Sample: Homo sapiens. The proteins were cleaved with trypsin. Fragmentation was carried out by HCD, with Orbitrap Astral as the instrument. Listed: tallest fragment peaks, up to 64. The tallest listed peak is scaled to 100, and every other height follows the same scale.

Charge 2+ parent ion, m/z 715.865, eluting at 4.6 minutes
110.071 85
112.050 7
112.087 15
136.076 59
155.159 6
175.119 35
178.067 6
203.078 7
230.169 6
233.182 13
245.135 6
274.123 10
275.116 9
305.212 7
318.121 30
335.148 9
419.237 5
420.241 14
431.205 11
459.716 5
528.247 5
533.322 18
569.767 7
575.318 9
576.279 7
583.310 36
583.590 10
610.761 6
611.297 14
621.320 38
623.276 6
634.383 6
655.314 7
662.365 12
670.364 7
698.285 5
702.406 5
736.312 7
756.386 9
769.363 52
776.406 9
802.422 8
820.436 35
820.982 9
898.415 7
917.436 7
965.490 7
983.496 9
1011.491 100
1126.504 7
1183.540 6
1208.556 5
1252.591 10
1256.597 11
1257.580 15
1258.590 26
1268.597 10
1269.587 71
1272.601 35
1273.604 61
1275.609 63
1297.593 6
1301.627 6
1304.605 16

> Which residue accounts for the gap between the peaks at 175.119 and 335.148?
A gap of 160.029 fits cysteine (C) with carbamidomethylation, residue mass 160.031.

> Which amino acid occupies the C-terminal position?
The residue is arginine (R).

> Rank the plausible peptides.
{"[TMTpro]-DLEGTYLC[Carbamidomethyl]R": "99%"}

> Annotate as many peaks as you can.
175.119 y1 +R
335.148 y2 +C[Carbamidomethyl]
611.297 y4 +YL
769.363 y6 +GT
898.415 y7 +E
1011.491 y8 +L
420.241 b1 +[TMTpro]-D
533.322 b2 +L
662.365 b3 +E
820.436 b5 +GT
983.496 b6 +Y
318.121 y2-NH3
431.205 y3-NH3
802.422 b5-H2O
965.490 b6-H2O
112.087 imm(R-NH3)
136.076 imm(Y)
305.212 whole tag

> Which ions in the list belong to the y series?
y1, y2, y4, y6, y7 and y8.

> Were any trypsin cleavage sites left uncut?
No missed cleavages.

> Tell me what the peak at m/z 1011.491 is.
That's y8 at m/z 1011.491, in other words the last 8 residues (LEGTYLCR), charge 1+.